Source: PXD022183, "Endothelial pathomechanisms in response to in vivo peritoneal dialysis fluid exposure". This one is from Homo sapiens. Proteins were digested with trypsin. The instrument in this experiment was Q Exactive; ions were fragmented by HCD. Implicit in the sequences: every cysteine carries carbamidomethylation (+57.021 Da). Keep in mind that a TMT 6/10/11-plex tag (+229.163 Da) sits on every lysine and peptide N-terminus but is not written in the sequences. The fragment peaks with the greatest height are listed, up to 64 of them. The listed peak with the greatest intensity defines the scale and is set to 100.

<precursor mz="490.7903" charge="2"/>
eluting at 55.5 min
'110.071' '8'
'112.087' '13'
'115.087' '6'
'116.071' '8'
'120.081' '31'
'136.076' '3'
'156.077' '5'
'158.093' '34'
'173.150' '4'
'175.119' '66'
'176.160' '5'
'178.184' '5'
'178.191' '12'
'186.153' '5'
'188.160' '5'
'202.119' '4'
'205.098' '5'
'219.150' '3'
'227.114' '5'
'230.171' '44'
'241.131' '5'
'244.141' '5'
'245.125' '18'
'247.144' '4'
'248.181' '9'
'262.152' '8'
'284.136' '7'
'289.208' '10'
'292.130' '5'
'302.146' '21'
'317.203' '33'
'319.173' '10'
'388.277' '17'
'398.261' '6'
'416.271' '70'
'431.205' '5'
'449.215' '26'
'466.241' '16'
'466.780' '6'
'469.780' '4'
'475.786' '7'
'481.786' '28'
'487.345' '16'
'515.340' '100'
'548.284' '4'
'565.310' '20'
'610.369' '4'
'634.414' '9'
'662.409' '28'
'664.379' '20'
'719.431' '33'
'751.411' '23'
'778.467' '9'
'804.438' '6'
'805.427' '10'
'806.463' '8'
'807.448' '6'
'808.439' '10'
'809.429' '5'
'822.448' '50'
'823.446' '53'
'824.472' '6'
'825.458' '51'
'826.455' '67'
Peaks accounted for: [(112.087, "immonium R-NH3"), (120.081, "immonium F"), (158.093, "y_1-NH3"), (175.119, "y_1"), (205.098, "FG internal"), (219.150, "VF-CO internal"), (230.171, "whole tag"), (244.141, "y_2-H2O"), (245.125, "y_2-NH3"), (247.144, "VF internal"), (262.152, "y_2"), (289.208, "a_1"), (292.130, "FGS internal"), (302.146, "y_3-NH3"), (317.203, "b_1"), (319.173, "y_3"), (388.277, "a_2"), (398.261, "b_2-H2O"), (416.271, "b_2"), (449.215, "y_4-NH3"), (466.241, "y_4"), (481.786, "prec-H2O 2+"), (487.345, "a_3"), (515.340, "b_3"), (548.284, "y_5-NH3"), (565.310, "y_5"), (634.414, "a_4"), (662.409, "b_4"), (664.379, "y_6"), (719.431, "b_5"), (778.467, "a_6"), (806.463, "b_6")]
Sequences that fit:
1. SVVFGSR	99%
PTMs: only the fixed ones; Molecular formula: C41[13C]4H74N11[15N]O12; Calculated mass: 979.5654 Da; Precursor error: +0.7 ppm; Intensity explained: 64%; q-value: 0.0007; Cleavage: one end was not made by the enzyme; Residues whose order the peaks leave open: none